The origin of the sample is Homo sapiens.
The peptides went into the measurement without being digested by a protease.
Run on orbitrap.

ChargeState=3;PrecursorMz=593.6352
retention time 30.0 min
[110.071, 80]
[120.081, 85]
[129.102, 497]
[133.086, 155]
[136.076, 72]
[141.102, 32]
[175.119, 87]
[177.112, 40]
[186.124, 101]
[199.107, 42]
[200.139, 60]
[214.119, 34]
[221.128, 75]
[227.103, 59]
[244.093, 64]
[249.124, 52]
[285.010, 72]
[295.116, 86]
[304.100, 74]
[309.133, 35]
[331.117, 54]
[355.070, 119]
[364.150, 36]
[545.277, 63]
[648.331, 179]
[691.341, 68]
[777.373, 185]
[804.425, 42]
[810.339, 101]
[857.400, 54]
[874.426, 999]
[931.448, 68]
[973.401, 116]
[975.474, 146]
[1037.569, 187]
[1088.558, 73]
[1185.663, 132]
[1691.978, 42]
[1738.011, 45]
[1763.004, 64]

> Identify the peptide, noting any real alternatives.
AKTFDQLTPEESKER (prob. 98%)

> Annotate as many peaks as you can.
y7 (874.43), y6 (777.37), y5 (648.33), y8 (975.47), y1 (175.12), imm F (120.08), internal TF-CO (221.13), y9 (1088.56), b6 (691.34), internal DQ (244.09), b5-H2O (545.28), b2 (200.14), internal PE (227.10), y7-NH3 (857.40), internal TF (249.12), internal TP (199.11), b7 (804.43), internal TFD (364.15)